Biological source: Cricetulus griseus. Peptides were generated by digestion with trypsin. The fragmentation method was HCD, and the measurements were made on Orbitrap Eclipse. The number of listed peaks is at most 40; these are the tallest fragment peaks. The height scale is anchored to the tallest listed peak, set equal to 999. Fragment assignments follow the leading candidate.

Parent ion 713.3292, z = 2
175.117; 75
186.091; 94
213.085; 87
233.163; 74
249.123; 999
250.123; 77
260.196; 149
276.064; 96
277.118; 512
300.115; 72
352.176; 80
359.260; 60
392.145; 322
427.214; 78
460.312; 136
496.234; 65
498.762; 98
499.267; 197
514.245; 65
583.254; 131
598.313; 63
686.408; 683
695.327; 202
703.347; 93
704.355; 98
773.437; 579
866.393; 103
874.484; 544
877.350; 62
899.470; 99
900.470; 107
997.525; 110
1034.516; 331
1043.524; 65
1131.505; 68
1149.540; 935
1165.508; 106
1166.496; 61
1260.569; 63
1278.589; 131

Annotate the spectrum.
249.123 is a_2, 260.196 is y_2, 276.064 is internal DC(cam), 277.118 is b_2, 359.260 is y_3, 392.145 is b_3, 460.312 is y_4, 686.408 is y_6, 773.437 is y_7, 874.484 is y_8, 1034.516 is y_9, 1149.540 is y_10, 1260.569 is y_11-H2O, 1278.589 is y_11

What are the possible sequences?
1) FEDC(cam)TSPETVIK (secure, 99%)